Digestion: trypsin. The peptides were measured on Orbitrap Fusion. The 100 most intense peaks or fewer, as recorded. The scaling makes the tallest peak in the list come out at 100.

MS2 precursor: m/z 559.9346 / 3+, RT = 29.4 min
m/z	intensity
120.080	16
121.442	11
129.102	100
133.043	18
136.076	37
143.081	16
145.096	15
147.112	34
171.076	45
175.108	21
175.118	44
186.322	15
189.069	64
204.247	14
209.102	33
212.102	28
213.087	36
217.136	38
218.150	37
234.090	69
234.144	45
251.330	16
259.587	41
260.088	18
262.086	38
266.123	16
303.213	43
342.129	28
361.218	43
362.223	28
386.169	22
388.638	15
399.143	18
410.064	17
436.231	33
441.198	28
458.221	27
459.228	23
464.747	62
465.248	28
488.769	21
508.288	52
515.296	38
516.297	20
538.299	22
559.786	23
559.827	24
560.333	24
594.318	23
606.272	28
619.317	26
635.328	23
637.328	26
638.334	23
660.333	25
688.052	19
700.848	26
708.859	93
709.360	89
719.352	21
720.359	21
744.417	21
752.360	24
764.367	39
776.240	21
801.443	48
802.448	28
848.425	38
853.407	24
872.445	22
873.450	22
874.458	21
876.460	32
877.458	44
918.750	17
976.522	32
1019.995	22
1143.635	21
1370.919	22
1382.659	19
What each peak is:
147.112	y1
234.144	y2
848.425	y7
976.522	y8
488.769	y8²⁺
538.299	y9²⁺
660.333	y11²⁺
708.859	y12²⁺
262.086	b2
129.102	y1-H2O
515.296	y4-H2O
133.043	a1
234.090	a2
342.129	int. PDE
441.198	int. PDEV
516.297	y4-H2O iso1
709.360	y12²⁺ iso1
Best match: C[+57.0215]TPDEVKNNSLWSK
Posterior probability: 0.99
Modified residues: carbamidomethylation on C1; Elemental formula: C71H112N20O25S; Mass error: -0.5 ppm; Matched intensity: 30%; Cleavages seen: 7 of 13; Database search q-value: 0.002; Neutral mass: 1676.782 Da